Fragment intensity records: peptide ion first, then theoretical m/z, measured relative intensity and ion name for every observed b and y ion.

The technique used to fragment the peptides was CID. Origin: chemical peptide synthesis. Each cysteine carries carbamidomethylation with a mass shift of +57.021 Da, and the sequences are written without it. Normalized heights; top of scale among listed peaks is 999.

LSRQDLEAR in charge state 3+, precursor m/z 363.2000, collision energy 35
  123.582 | 1 <y2(2+)>
  175.119 | 68 <y1>
  179.116 | 34 <b3(2+)>
  188.103 | 8 <y3(2+)>
  201.123 | 52 <b2>
  243.145 | 37 <b4(2+)>
  244.645 | 65 <y4(2+)>
  246.156 | 255 <y2>
  300.659 | 241 <b5(2+)>
  302.158 | 53 <y5(2+)>
  357.201 | 999 <b6(2+)>
  357.224 | 999 <b3>
  366.188 | 5 <y6(2+)>
  375.199 | 498 <y3>
  421.722 | 82 <b7(2+)>
  444.238 | 275 <y7(2+)>
  457.241 | 45 <b8(2+)>
  485.283 | 65 <b4>
  487.754 | 771 <y8(2+)>
  488.283 | 718 <y4>
  600.310 | 102 <b5>
  603.310 | 21 <y5>
  713.394 | 17 <b6>
  731.368 | 5 <y6>
  842.437 | 4 <b7>
  913.474 | 1 <b8>

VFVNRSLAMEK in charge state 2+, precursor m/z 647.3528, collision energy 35
  247.144 | 115 <b2>
  276.155 | 159 <y2>
  346.213 | 22 <b3>
  352.198 | 1 <b6(2+)>
  407.196 | 233 <y3>
  417.729 | 13 <y7(2+)>
  444.259 | 24 <b8(2+)>
  460.255 | 43 <b4>
  474.750 | 69 <y8(2+)>
  478.233 | 232 <y4>
  509.779 | 24 <b9(2+)>
  524.284 | 215 <y9(2+)>
  574.300 | 53 <b10(2+)>
  591.317 | 87 <y5>
  597.819 | 379 <y10(2+)>
  616.357 | 146 <b5>
  678.349 | 132 <y6>
  703.389 | 61 <b6>
  816.473 | 396 <b7>
  834.450 | 63 <y7>
  887.510 | 747 <b8>
  948.493 | 201 <y8>
  1018.550 | 923 <b9>
  1047.562 | 302 <y9>
  1147.593 | 999 <b10>
  1194.630 | 28 <y10>

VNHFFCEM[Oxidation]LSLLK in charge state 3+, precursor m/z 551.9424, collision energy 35
  176.092 | 5 <b3(2+)>
  187.144 | 7 <y3(2+)>
  214.119 | 20 <b2>
  249.627 | 15 <b4(2+)>
  260.197 | 163 <y2>
  287.202 | 24 <y5(2+)>
  323.161 | 63 <b5(2+)>
  351.178 | 77 <b3>
  360.720 | 162 <y6(2+)>
  373.281 | 182 <y3>
  403.176 | 253 <b6(2+)>
  425.241 | 103 <y7(2+)>
  460.313 | 925 <y4>
  467.697 | 382 <b7(2+)>
  498.246 | 162 <b4>
  505.256 | 697 <y8(2+)>
  541.215 | 665 <b8(2+)>
  573.397 | 918 <y5>
  578.791 | 202 <y9(2+)>
  597.757 | 217 <b9(2+)>
  641.273 | 266 <b10(2+)>
  645.314 | 504 <b5>
  652.325 | 67 <y10(2+)>
  697.815 | 379 <b11(2+)>
  720.432 | 999 <y6>
  720.854 | 999 <y11(2+)>
  754.357 | 496 <b12(2+)>
  777.876 | 263 <y12(2+)>
  805.345 | 220 <b6>
  849.475 | 585 <y7>
  934.388 | 127 <b7>
  1009.506 | 113 <y8>
  1081.423 | 59 <b8>
  1156.574 | 1 <y9>
  1194.507 | 6 <b9>
  1281.539 | 3 <b10>
  1303.642 | 3 <y10>
  1394.623 | 17 <b11>

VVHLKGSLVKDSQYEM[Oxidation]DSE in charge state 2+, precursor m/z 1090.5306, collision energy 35
  336.203 | 164 <b3>
  350.119 | 21 <y3>
  449.287 | 181 <b4>
  467.298 | 5 <b9(2+)>
  497.155 | 47 <y4>
  531.345 | 2 <b10(2+)>
  577.382 | 111 <b5>
  588.859 | 5 <b11(2+)>
  624.240 | 16 <y10(2+)>
  626.197 | 36 <y5>
  634.404 | 57 <b6>
  696.404 | 15 <b13(2+)>
  721.436 | 67 <b7>
  730.316 | 3 <y12(2+)>
  773.833 | 5 <y13(2+)>
  777.936 | 50 <b14(2+)>
  789.261 | 132 <y6>
  802.343 | 4 <y14(2+)>
  834.520 | 244 <b8>
  842.457 | 290 <b15(2+)>
  866.391 | 34 <y15(2+)>
  915.975 | 188 <b16(2+)>
  917.319 | 25 <y7>
  922.933 | 38 <y16(2+)>
  933.588 | 638 <b9>
  973.488 | 999 <b17(2+)>
  991.462 | 392 <y17(2+)>
  1004.351 | 159 <y8>
  1017.004 | 382 <b18(2+)>
  1040.996 | 96 <y18(2+)>
  1061.683 | 210 <b10>
  1119.378 | 38 <y9>
  1176.710 | 405 <b11>
  1247.473 | 399 <y10>
  1263.742 | 103 <b12>
  1346.542 | 213 <y11>
  1391.801 | 284 <b13>
  1459.626 | 80 <y12>
  1546.658 | 94 <y13>
  1554.864 | 255 <b14>
  1603.679 | 401 <y14>
  1683.906 | 178 <b15>
  1731.774 | 160 <y15>
  1830.942 | 2 <b16>
  1844.858 | 73 <y16>
  1945.969 | 1 <b17>
  1981.917 | 5 <y17>

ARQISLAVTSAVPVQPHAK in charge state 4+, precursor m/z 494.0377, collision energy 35
  147.113 | 8 <y1>
  178.108 | 6 <y3(2+)>
  194.112 | 1 <y5(3+)>
  218.150 | 8 <y2>
  227.134 | 26 <y6(3+)>
  228.146 | 13 <b2>
  235.148 | 22 <b4(2+)>
  278.664 | 55 <b5(2+)>
  290.664 | 9 <y5(2+)>
  316.187 | 6 <y9(3+)>
  335.206 | 73 <b6(2+)>
  340.198 | 11 <y6(2+)>
  345.198 | 10 <y10(3+)>
  355.209 | 14 <y3>
  356.204 | 11 <b3>
  370.724 | 271 <b7(2+)>
  378.880 | 142 <y11(3+)>
  388.724 | 143 <y7(2+)>
  411.903 | 184 <y12(3+)>
  420.259 | 487 <b8(2+)>
  435.582 | 140 <y13(3+)>
  438.259 | 198 <y8(2+)>
  452.262 | 131 <y4>
  469.288 | 46 <b4>
  470.782 | 335 <b9(2+)>
  473.277 | 66 <y14(3+)>
  473.777 | 496 <y9(2+)>
  502.288 | 14 <y15(3+)>
  514.298 | 59 <b10(2+)>
  517.293 | 486 <y10(2+)>
  549.817 | 78 <b11(2+)>
  556.320 | 71 <b5>
  567.817 | 999 <y11(2+)>
  580.320 | 61 <y5>
  582.668 | 56 <y17(3+)>
  599.351 | 73 <b12(2+)>
  617.351 | 468 <y12(2+)>
  647.878 | 59 <b13(2+)>
  652.870 | 160 <y13(2+)>
  669.404 | 121 <b6>
  679.389 | 17 <y6>
  697.412 | 19 <b14(2+)>
  709.412 | 96 <y14(2+)>
  740.441 | 137 <b7>
  752.928 | 29 <y15(2+)>
  761.441 | 9 <b15(2+)>
  776.441 | 86 <y7>
  809.470 | 7 <y16(2+)>
  839.510 | 67 <b8>
  873.499 | 14 <y17(2+)>
  875.510 | 7 <y8>
  878.497 | 2 <b17(2+)>
  940.557 | 1 <b9>
  946.547 | 3 <y9>
  1027.589 | 1 <b10>
  1033.579 | 1 <y10>
  1098.627 | 1 <b11>

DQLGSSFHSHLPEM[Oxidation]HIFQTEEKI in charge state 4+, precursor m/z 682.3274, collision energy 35
  195.123 | 2 <y3(2+)>
  244.093 | 616 <b2>
  260.197 | 41 <y2>
  310.169 | 12 <y5(2+)>
  357.177 | 308 <b3>
  366.165 | 13 <b10(3+)>
  374.198 | 22 <y6(2+)>
  382.205 | 13 <y9(3+)>
  389.239 | 135 <y3>
  414.198 | 55 <b4>
  431.217 | 14 <y10(3+)>
  436.211 | 30 <b12(3+)>
  447.732 | 27 <y7(2+)>
  474.231 | 24 <y11(3+)>
  479.225 | 27 <b13(3+)>
  480.215 | 33 <b9(2+)>
  501.230 | 61 <b5>
  504.274 | 75 <y8(2+)>
  506.582 | 81 <y12(3+)>
  518.282 | 72 <y4>
  528.237 | 39 <b14(3+)>
  544.276 | 48 <y13(3+)>
  548.744 | 97 <b10(2+)>
  572.803 | 78 <y9(2+)>
  573.923 | 64 <b15(3+)>
  588.262 | 91 <b6>
  605.286 | 266 <b11(2+)>
  611.618 | 239 <b16(3+)>
  619.330 | 200 <y5>
  646.321 | 306 <y10(2+)>
  653.812 | 212 <b12(2+)>
  703.327 | 110 <b18(3+)>
  710.842 | 51 <y11(2+)>
  718.334 | 108 <b13(2+)>
  735.331 | 50 <b7>
  742.693 | 258 <y18(3+)>
  747.388 | 272 <y6>
  759.369 | 675 <y12(2+)>
  771.704 | 999 <y19(3+)>
  780.023 | 131 <b20(3+)>
  790.711 | 120 <y20(3+)>
  815.911 | 100 <y13(2+)>
  823.038 | 639 <b21(3+)>
  860.381 | 165 <b15(2+)>
  865.736 | 320 <b22(3+)>
  872.390 | 70 <b8>
  884.440 | 106 <y14(2+)>
  894.457 | 402 <y7>
  916.923 | 52 <b16(2+)>
  927.956 | 84 <y15(2+)>
  959.422 | 36 <b9>
  990.457 | 29 <b17(2+)>
  996.486 | 51 <y16(2+)>
  1007.541 | 73 <y8>
  1054.486 | 27 <b18(2+)>
  1096.481 | 22 <b10>
  1113.536 | 69 <y18(2+)>
  1144.600 | 23 <y9>
  1169.531 | 13 <b20(2+)>
  1185.563 | 7 <y20(2+)>
  1209.565 | 11 <b11>
  1234.053 | 29 <b21(2+)>
  1242.105 | 1 <y21(2+)>
  1291.635 | 1 <y10>
  1298.100 | 1 <b22(2+)>
  1517.730 | 3 <y12>
  1582.695 | 1 <b14>
  1719.754 | 2 <b15>

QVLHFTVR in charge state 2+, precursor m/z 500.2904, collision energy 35
  175.119 | 175 <y1>
  228.134 | 247 <b2>
  261.655 | 26 <y4(2+)>
  274.187 | 71 <y2>
  313.176 | 18 <b5(2+)>
  330.185 | 270 <y5(2+)>
  341.218 | 129 <b3>
  375.235 | 246 <y3>
  386.727 | 312 <y6(2+)>
  413.235 | 41 <b7(2+)>
  436.261 | 143 <y7(2+)>
  478.277 | 271 <b4>
  522.303 | 676 <y4>
  625.346 | 114 <b5>
  659.362 | 733 <y5>
  726.393 | 41 <b6>
  772.446 | 999 <y6>
  825.462 | 99 <b7>
  871.515 | 53 <y7>

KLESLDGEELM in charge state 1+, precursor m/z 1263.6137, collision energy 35
  371.229 | 42 <b3>
  392.185 | 3 <y3>
  458.261 | 20 <b4>
  521.228 | 18 <y4>
  571.345 | 205 <b5>
  578.249 | 51 <y5>
  686.372 | 999 <b6>
  693.276 | 11 <y6>
  743.393 | 156 <b7>
  806.360 | 40 <y7>
  872.436 | 505 <b8>
  893.392 | 64 <y8>
  1001.479 | 500 <b9>
  1022.435 | 40 <y9>
  1114.563 | 716 <b10>
  1135.519 | 34 <y10>

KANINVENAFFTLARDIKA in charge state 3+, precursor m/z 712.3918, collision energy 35
  200.139 | 1 <b2>
  214.137 | 1 <b4(2+)>
  218.150 | 14 <y2>
  271.158 | 1 <b5(2+)>
  301.685 | 2 <y5(2+)>
  314.182 | 7 <b3>
  331.234 | 100 <y3>
  337.203 | 1 <y6(2+)>
  385.214 | 4 <b7(2+)>
  393.745 | 7 <y7(2+)>
  427.266 | 19 <b4>
  442.235 | 13 <b8(2+)>
  444.269 | 14 <y8(2+)>
  446.261 | 8 <y4>
  477.754 | 57 <b9(2+)>
  517.803 | 19 <y9(2+)>
  541.309 | 8 <b5>
  551.288 | 10 <b10(2+)>
  591.338 | 10 <y10(2+)>
  602.362 | 34 <y5>
  624.822 | 16 <b11(2+)>
  626.856 | 5 <y11(2+)>
  640.378 | 34 <b6>
  673.399 | 77 <y6>
  675.346 | 37 <b12(2+)>
  731.888 | 6 <b13(2+)>
  748.399 | 26 <y13(2+)>
  767.407 | 4 <b14(2+)>
  769.420 | 25 <b7>
  786.483 | 48 <y7>
  797.933 | 13 <y14(2+)>
  845.457 | 41 <b15(2+)>
  854.954 | 68 <y15(2+)>
  883.463 | 25 <b8>
  887.531 | 87 <y8>
  902.971 | 999 <b16(2+)>
  911.497 | 47 <y16(2+)>
  954.500 | 88 <b9>
  959.513 | 461 <b17(2+)>
  968.518 | 120 <y17(2+)>
  1004.037 | 211 <y18(2+)>
  1023.560 | 18 <b18(2+)>
  1034.599 | 66 <y9>
  1101.569 | 58 <b10>
  1181.668 | 14 <y10>
  1248.637 | 10 <b11>
  1252.705 | 3 <y11>
  1349.685 | 6 <b12>
  1366.748 | 4 <y12>
  1462.769 | 2 <b13>
  1495.790 | 2 <y13>
  1533.806 | 1 <b14>
  1594.859 | 1 <y14>
  1689.907 | 1 <b15>
  1708.902 | 1 <y15>

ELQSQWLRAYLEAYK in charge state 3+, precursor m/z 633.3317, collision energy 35
  243.134 | 15 <b2>
  310.176 | 22 <y2>
  312.174 | 9 <y5(2+)>
  371.193 | 15 <b3>
  381.213 | 37 <y3>
  393.705 | 22 <y6(2+)>
  429.224 | 7 <y7(2+)>
  458.225 | 8 <b4>
  507.274 | 360 <y8(2+)>
  510.256 | 112 <y4>
  521.277 | 16 <b8(2+)>
  556.796 | 38 <b9(2+)>
  563.816 | 264 <y9(2+)>
  586.283 | 8 <b5>
  623.340 | 262 <y5>
  638.328 | 3 <b10(2+)>
  656.856 | 566 <y10(2+)>
  694.870 | 16 <b11(2+)>
  720.885 | 247 <y11(2+)>
  759.391 | 8 <b12(2+)>
  764.401 | 999 <y12(2+)>
  772.362 | 6 <b6>
  786.403 | 186 <y6>
  794.910 | 7 <b13(2+)>
  828.431 | 321 <y13(2+)>
  857.440 | 112 <y7>
  876.441 | 16 <b14(2+)>
  884.973 | 5 <y14(2+)>
  885.446 | 22 <b7>
  1013.541 | 1 <y8>
  1112.585 | 13 <b9>